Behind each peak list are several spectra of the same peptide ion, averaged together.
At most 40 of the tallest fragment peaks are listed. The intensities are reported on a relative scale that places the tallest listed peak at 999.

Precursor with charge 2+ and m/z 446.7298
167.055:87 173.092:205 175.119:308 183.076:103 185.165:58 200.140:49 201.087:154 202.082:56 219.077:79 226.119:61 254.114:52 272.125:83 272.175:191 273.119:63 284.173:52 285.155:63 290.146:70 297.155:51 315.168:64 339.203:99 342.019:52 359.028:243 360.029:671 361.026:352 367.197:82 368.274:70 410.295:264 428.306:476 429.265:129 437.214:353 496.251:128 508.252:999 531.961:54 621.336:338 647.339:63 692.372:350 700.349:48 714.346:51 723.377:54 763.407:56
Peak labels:
a2 173.092
y1 175.119
b2-H2O 183.076
b2 201.087
b3-H2O 254.114
b3 272.125
y2-NH3 273.119
y2 290.146
b4-H2O 367.197
y3 437.214
y4 508.252
y5 621.336
y6 692.372
y7 763.407
Candidate: EAALAFDR, almost certain, 99%
Elemental formula: C39H61N11O13 | Intensity explained: 47% | Backbone bonds with an ion: 7 of 7 | From protein: D-tagatose-1,6-bisphosphate aldolase subunit GatZ (gatZ, P0C8J8) | Residues: 28-35 | Protein's organism: Escherichia coli

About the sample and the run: Sample from Escherichia coli. Which fragmentation method? HCD.